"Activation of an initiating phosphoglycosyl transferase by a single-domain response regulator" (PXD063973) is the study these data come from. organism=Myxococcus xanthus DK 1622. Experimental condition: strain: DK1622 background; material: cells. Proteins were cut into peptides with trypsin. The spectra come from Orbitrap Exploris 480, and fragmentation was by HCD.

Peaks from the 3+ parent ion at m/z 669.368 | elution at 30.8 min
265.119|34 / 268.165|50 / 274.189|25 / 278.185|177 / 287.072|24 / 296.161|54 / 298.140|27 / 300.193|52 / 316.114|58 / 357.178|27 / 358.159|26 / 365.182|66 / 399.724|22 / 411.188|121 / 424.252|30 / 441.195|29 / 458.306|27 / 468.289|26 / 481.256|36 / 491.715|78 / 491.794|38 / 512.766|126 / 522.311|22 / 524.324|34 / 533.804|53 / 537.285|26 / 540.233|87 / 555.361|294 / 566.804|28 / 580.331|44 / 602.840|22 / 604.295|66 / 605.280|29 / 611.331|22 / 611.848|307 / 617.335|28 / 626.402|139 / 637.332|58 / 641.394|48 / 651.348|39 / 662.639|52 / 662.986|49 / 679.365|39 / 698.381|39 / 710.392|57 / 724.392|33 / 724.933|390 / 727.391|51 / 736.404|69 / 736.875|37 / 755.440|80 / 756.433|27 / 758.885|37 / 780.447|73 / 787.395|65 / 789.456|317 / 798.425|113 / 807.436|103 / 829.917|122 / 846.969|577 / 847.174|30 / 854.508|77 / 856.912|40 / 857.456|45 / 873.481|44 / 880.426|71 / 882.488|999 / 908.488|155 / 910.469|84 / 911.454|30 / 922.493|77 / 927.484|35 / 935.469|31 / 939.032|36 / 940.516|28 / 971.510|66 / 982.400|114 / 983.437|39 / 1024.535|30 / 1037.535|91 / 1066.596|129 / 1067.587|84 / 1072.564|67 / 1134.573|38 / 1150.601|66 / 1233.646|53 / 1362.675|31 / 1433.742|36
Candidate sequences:
1. ELADELLRPDVEAPVALR 0.99
PTMs: none
Theoretical neutral mass: 2005.0844 Da
Intensity explained: 60%
From protein: Polyketide/non-ribosomal peptide synthetase (MXAN_2798, Q1D8K8)
Explained peaks: 268.165 is int(APV) | 278.185 is y5++ | 296.161 is b3-H2O | 298.140 is int(EAP) | 316.114 is int(ADE) | 358.159 is int(DEL) | 411.188 is b4-H2O | 458.306 is y4 | 533.804 is y10++ | 540.233 is b5-H2O | 555.361 is y5 | 602.840 is y11-H2O++ | 611.848 is y11++ | 617.335 is b11-H2O++ | 626.402 is y6 | 724.933 is y13++ | 755.440 is y7 | 780.447 is y14-H2O++ | 789.456 is y14++ | 846.969 is y15++ | 854.508 is y8 | 873.481 is y16-H2O++ | 882.488 is y16++ | 922.493 is b8-H2O | 939.032 is y17++ | 940.516 is b8 | 1066.596 is y10 | 1134.573 is b10-H2O | 1233.646 is b11-H2O | 1362.675 is b12-H2O | 1433.742 is b13-H2O